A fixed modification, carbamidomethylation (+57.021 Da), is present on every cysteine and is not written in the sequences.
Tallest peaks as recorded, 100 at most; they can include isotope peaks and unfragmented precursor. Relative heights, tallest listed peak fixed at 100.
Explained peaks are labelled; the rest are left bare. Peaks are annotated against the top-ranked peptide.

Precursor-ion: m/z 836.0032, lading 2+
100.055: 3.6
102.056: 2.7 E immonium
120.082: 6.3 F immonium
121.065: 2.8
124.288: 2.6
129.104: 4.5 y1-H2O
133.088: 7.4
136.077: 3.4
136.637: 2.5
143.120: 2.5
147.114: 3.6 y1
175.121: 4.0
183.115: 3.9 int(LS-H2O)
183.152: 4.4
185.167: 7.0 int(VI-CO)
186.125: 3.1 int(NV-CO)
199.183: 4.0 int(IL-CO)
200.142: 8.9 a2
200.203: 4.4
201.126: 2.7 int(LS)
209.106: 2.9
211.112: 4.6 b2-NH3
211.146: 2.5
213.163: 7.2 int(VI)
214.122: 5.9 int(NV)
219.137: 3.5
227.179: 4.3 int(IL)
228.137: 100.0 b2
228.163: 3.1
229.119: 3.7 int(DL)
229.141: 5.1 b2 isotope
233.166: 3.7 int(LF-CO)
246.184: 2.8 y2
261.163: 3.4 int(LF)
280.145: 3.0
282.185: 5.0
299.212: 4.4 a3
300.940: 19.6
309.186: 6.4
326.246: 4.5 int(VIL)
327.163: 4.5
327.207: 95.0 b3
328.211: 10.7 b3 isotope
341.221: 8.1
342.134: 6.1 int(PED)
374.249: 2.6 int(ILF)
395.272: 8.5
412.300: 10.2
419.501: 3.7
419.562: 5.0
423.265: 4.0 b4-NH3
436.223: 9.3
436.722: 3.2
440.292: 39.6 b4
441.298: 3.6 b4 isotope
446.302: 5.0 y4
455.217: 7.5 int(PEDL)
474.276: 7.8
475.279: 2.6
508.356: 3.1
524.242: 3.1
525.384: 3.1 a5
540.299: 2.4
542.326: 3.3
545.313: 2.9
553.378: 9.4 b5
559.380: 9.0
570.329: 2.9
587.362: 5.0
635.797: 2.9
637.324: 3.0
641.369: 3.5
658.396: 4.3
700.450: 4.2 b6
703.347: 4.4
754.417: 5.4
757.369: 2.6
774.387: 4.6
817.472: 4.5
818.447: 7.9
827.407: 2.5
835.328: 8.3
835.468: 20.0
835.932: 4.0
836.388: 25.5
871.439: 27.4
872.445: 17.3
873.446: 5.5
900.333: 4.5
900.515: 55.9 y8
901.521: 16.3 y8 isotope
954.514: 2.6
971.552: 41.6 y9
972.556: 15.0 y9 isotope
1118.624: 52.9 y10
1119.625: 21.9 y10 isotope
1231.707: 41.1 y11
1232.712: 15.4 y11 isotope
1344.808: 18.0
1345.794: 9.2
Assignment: LNVILFAPEDLSLVK, high
Precursor error: +15.8 ppm
Matched intensity: 64%
Bond coverage: 9 of 14
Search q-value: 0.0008
Neutral mass: 1669.992 Da
Order not fixed by the main ion series: L1-N2, P8-L11, S12-L13

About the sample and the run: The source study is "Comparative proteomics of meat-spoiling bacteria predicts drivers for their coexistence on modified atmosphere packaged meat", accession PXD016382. Recorded for this sample: material: bacterial cells; medium: meat simulation medium; time: exponential growth phase. Peptides were produced with trypsin as the protease. MS2 spectra: HCD, acquired on Q Exactive HF-X.